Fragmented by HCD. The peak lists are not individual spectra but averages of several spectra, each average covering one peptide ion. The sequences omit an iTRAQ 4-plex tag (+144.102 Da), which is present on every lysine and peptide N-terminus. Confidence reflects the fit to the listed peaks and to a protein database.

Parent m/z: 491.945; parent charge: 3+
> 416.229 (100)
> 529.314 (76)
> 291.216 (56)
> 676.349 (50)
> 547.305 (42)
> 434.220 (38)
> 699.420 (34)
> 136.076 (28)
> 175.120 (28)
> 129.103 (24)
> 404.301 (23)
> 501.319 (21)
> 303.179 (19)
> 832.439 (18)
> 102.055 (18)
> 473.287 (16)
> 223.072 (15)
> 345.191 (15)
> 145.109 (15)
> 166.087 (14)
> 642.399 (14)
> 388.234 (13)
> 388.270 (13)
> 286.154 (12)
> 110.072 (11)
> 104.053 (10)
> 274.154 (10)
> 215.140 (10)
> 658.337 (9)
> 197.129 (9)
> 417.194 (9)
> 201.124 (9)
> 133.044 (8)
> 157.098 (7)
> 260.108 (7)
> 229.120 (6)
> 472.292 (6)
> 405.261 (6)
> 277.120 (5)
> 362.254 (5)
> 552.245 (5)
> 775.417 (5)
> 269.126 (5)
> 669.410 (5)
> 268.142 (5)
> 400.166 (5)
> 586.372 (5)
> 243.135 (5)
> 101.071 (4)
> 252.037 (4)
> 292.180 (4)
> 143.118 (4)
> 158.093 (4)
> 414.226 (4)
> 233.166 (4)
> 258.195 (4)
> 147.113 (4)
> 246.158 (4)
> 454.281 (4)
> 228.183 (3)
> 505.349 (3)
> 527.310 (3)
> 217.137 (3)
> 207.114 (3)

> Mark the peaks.
y(1)	175.120
y(2)	303.179
y(3)	434.220
y(4)	547.305
y(5)	676.349
y(6)	775.417
y(7)	832.439
b(1)	274.154
b(2)	345.191
b(3)	416.229
b(4)	529.314
b(5)	642.399
b(6)	699.420
y(1)-NH3	158.093
y(2)-NH3	286.154
y(3)-NH3	417.194
y(5)-H2O	658.337
a(1)	246.158
a(3)	388.234
a(4)	501.319
internal GV-CO	129.103
internal GV	157.098
internal VE-CO	201.124
internal EI-CO	215.140
internal VE	229.120
internal EI	243.135
internal MQ	260.108
immonium Q	101.071
immonium E	102.055
immonium M	104.053
tag ion	145.109

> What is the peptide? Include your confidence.
EAALLGVEIMQR
Confidence: 99%

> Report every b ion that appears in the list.
b1, b2, b3, b4, b5 and b6.

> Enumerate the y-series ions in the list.
y1, y2, y3, y4, y5, y6 and y7.

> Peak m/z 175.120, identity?
m/z 175.120 corresponds to y(1), i.e. the last residue (R), charge 1+.